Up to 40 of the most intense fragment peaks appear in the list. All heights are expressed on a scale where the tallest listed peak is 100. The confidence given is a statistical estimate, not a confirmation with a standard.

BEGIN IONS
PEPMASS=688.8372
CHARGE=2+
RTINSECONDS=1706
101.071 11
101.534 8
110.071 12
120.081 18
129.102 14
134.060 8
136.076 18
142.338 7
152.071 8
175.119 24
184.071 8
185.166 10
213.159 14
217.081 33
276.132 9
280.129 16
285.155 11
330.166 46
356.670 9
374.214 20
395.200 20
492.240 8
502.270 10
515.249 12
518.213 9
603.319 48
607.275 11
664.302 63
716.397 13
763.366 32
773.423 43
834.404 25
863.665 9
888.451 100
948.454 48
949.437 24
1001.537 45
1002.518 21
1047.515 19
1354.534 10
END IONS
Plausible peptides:
1) TDLVNAVGPDGYR - probable, 90%
Calculated monoisotopic mass: 1375.6732 Da
Precursor error: -9.7 ppm
Matched intensity: 44%
Bonds covered: 9 of 12
Source protein: Ribulose bisphosphate carboxylase large chain, catalytic domain protein (HMP0721_2045, E6MJ60)
Residues: 86-98
Interpreted peaks: 136.076 [Y immonium] | 175.119 [y1] | 185.166 [internal-LV-CO] | 213.159 [internal-LV] | 217.081 [b2] | 285.155 [internal-VNA] | 330.166 [b3] | 395.200 [y3] | 515.249 [y10-H2O 2+] | 607.275 [y5] | 664.302 [y6] | 763.366 [y7] | 834.404 [y8] | 948.454 [y9] | 1047.515 [y10]

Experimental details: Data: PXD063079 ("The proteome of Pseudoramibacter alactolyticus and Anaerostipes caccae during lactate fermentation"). Organisms in this study: Anaerostipes caccae and Pseudoramibacter alactolyticus. Recorded for this sample: material: cells; time: mid-exponential phase. Digestion was done with trypsin. Spectra were recorded on Q Exactive using HCD fragmentation.